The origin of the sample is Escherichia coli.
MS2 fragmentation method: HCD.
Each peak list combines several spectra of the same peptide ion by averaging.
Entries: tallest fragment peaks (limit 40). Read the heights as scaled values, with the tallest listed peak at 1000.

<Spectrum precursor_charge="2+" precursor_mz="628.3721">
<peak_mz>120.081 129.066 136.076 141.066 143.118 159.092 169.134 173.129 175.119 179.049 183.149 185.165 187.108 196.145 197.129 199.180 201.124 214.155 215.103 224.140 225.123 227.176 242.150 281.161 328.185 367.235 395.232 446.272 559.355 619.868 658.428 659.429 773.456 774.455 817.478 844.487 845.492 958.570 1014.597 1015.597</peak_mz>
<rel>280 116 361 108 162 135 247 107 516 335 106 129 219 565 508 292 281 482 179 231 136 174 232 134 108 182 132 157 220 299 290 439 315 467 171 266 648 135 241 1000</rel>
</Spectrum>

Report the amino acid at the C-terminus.
R, that is, arginine.

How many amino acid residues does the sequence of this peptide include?
It contains 12 residues.

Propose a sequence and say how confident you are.
QLGLADVLSALR
Estimated confidence: very high, 99%

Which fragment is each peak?
175.12	y1
446.27	y4
559.36	y5
658.43	y6
773.46	y7
844.49	y8
1014.60	y10
242.15	b2
224.14	b2-H2O
225.12	b2-NH3
281.16	b3-H2O
395.23	b4-NH3
214.16	a2
619.87	precursor-NH3(2+)
328.19	internal-DVL

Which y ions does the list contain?
y1, y4, y5, y6, y7, y8 and y10.

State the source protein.
Hydrogenase 2 maturation protease (hybD, P37182), residues 94 to 105.

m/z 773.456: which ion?
The peak at m/z 773.456 comes from y7, that is, the last 7 residues (DVLSALR), charge 1+.

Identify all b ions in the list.
b2.